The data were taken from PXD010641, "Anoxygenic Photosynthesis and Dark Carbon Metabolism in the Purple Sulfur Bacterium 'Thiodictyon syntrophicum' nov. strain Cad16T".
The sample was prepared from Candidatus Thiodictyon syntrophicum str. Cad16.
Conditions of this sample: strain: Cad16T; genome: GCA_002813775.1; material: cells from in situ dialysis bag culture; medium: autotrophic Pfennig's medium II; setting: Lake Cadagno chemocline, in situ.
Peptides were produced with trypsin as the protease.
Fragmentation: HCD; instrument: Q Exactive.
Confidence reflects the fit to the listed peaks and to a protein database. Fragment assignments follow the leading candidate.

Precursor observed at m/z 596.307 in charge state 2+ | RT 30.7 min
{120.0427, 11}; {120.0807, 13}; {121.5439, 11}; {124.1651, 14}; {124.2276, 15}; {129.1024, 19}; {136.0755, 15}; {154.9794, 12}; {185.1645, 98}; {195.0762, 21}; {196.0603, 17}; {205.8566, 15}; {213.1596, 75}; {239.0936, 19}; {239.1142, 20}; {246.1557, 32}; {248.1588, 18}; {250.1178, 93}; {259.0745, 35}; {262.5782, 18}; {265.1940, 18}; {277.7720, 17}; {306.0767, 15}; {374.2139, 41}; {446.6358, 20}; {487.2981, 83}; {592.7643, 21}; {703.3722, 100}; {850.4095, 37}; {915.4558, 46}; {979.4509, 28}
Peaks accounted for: y2 at 246.1557 | y3 at 374.2139 | y4 at 487.2981 | y6 at 703.3722 | y7 at 850.4095 | y8 at 979.4509 | b2 at 213.1596 | y8-CH4SO at 915.4558 | a2 at 185.1645
Putative peptide: VLEM(ox)TDIQAR
ID confidence: 99%
Runners-up: nothing close
Calculated mass: 1190.5965 Da; Intensity explained: 54%; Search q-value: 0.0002; Measured neutral mass: 1190.599 Da; Order not fixed by the main ion series: V1-L2, T5-D6, A9-R10